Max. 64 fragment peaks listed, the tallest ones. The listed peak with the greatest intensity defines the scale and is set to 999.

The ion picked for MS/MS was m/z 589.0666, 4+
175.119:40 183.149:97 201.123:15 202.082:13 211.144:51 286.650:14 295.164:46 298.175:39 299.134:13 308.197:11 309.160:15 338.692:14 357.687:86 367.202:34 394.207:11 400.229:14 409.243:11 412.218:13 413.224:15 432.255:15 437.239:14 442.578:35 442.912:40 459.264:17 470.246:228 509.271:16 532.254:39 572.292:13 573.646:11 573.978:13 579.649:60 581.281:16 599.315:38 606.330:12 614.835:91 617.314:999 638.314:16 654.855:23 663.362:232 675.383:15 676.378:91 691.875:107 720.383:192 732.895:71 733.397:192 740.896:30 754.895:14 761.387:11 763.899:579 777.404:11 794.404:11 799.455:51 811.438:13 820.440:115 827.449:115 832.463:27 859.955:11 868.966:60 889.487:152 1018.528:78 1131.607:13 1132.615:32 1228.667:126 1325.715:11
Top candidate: RAQGGFPLSGGPPLEGVGPFREK
How sure: near certain
PTMs: none | Calculated monoisotopic mass: 2352.2339 Da | Matched intensity: 90% | Source protein: Ubiquitin carboxyl-terminal hydrolase 42 (USP42, Q9H9J4) | Organism: Homo sapiens | Neutral mass: 2352.237 Da
Marked peaks:
175.119 40 ?
183.149 97 int. PL-CO
201.123 15 int. LS
202.082 13 int. SGG
211.144 51 int. PL
286.650 14 ?
295.164 46 ?
298.175 39 int. PLS
299.134 13 int. SGGP
308.197 11 int. PPL
309.160 15 b(6) 2+
338.692 14 y(5) 2+
357.687 86 b(7) 2+
367.202 34 y(6) 2+
394.207 11 ?
400.229 14 ?
409.243 11 ?
412.218 13 int. PLSGG
413.224 15 b(4)
432.255 15 y(3)
437.239 14 int. PPLE
442.578 35 y(12) 3+
442.912 40 y(12) 3+ isotope
459.264 17 ?
470.246 228 b(5)
509.271 16 int. PLSGGP
532.254 39 ?
572.292 13 ?
573.646 11 ?
573.978 13 ?
579.649 60 y(17) 3+
581.281 16 ?
599.315 38 ?
606.330 12 ?
614.835 91 y(11) 2+
617.314 999 b(6)
638.314 16 ?
654.855 23 y(12)-NH3 2+
663.362 232 y(12) 2+
675.383 15 ?
676.378 91 y(5)
691.875 107 y(13) 2+
720.383 192 y(14) 2+
732.895 71 ?
733.397 192 y(6)
740.896 30 ?
754.895 14 y(15)-H2O 2+
761.387 11 b(16) 2+
763.899 579 y(15) 2+
777.404 11 ?
794.404 11 ?
799.455 51 a(8)
811.438 13 y(16)-H2O 2+
820.440 115 y(16) 2+
827.449 115 b(8)
832.463 27 y(7)
859.955 11 y(17)-H2O 2+
868.966 60 y(17) 2+
889.487 152 y(8)
1018.528 78 y(9)
1131.607 13 y(10)
1132.615 32 ?
1228.667 126 y(11)
1325.715 11 y(12)

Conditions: Sample from Homo sapiens. Sample details: strain: HEK293T; material: cells. Proteolysis: trypsin. Which fragmentation method? HCD.